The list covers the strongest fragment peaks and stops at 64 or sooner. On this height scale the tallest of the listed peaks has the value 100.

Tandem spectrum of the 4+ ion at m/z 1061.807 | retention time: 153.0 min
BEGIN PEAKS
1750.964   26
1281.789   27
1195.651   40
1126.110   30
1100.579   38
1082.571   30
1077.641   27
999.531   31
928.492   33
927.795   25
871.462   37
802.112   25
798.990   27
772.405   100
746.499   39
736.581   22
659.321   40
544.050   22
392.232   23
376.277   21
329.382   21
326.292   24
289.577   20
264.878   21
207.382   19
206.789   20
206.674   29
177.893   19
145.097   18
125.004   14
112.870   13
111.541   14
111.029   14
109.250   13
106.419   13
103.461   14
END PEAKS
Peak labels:
376.277 y1
659.321 b4
746.499 y5
772.405 b5
928.492 b7
999.531 b8
1077.641 y8
1100.579 b9
1126.110 y19(2+)
1195.651 b10-H2O
Likeliest peptide: (+229.16)-EGDQIVGATIYFDNLQSGEVTQLLNTMGHHTVGLK(+229.16)
Reliability: 90%
Modifications: a TMT 6/10/11-plex tag on the N-terminus and a TMT 6/10/11-plex tag on K35 | Chemical formula: C181[13C]8H301N47[15N]2O59S | Calculated monoisotopic mass: 4243.1989 Da | Backbone bonds with an ion: 9 of 34 | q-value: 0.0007 | Organism: Felis catus | Measured neutral mass: 4243.199 Da | Order not shown by the fragments: E1-Q4, V6-G7, I10-Q16, S17-M27, G28-H30, T31-L34

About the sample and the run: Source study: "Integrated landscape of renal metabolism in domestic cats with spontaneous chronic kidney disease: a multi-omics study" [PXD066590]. Species sampled: Felis catus. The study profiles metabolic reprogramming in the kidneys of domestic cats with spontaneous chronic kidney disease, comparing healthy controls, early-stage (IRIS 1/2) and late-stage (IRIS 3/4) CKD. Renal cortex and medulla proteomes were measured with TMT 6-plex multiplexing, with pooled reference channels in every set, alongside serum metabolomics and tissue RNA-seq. Conditions of this sample: material: kidney medulla. Enzyme used for proteolysis: trypsin. Analysis was carried out on Orbitrap Fusion Lumos.